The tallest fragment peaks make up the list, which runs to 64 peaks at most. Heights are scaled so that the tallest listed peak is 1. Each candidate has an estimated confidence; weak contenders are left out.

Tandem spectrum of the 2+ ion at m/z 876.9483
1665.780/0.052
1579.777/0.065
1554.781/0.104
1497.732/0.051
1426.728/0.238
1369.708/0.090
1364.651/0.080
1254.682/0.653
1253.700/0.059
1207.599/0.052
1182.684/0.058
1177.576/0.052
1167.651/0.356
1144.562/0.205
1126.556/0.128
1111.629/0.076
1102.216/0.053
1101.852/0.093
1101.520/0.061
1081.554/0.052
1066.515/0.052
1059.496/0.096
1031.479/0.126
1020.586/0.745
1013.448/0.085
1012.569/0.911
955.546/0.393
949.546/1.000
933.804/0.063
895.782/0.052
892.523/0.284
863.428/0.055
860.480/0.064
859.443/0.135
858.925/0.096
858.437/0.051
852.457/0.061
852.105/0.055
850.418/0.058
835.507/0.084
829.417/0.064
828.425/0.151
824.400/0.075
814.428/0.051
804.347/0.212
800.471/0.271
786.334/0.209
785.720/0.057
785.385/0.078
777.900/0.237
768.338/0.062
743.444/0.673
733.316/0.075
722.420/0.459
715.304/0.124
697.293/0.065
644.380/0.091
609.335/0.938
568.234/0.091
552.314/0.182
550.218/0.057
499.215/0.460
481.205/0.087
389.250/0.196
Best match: PTGAGDSFAGGLLGYLTR
Assignment confidence: high
Mods: none
Precursor error: -1.3 ppm
Matched intensity: 63%
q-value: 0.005
Precursor neutral mass: 1751.882 Da
Peptide ends: one end was not made by the enzyme
Ion assignments: 949.546 [y9], 609.335 [y5], 1020.586 [y10], 1254.682 [y12], 499.215 [b6], 722.420 [y6], 1167.651 [y11], 892.523 [y8], 1426.728 [y14], 777.900 [y16 2+], 804.347 [b9], 786.334 [b9-H2O], 1144.562 [b13], 389.250 [y3], 552.314 [y4], 828.425 [y17 2+], 1126.556 [b13-H2O], 1031.479 [b12], 715.304 [b8-H2O], 1554.781 [y16], 568.234 [b7-H2O], 1369.708 [y13], 481.205 [b6-H2O], 835.507 [y7], 1364.651 [b15], 733.316 [b8]

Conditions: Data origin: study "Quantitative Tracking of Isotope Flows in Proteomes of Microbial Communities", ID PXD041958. Chemoautotrophic acid mine drainage biofilms grown in laboratory bioreactors with (15NH4)2SO4 as nitrogen source; whole-cell protein extract digested and analysed by LC-MS/MS on an LTQ Orbitrap Velos with Orbitrap MS2. Conditions of this sample: organism: acid mine drainage microbial community; material: biofilm; time: time point 0; setting: laboratory bioreactor, 40 °C, aerobic. Protease for the digest: trypsin. The instrument in this experiment was LTQ Orbitrap Velos; ions were fragmented by CID.